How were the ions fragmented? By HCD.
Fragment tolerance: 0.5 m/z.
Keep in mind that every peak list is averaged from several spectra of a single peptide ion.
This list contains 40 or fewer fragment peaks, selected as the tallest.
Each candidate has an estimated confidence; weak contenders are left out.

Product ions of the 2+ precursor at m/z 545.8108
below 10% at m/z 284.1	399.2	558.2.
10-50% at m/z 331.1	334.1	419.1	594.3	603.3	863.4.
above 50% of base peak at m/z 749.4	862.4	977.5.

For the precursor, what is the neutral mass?
1089.607 Da, calculated as (m/z − 1.00728) × 2.

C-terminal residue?
K, that is, lysine.

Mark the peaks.
y3 +ALK = 331.1, y7 = 749.4, y8 +I = 862.4, y9 +D = 977.5, b4 = 399.2, y8 13C = 863.4

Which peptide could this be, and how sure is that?
IDIGVFDALK
Posterior probability: 99%

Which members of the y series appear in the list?
y3, y7, y8 and y9.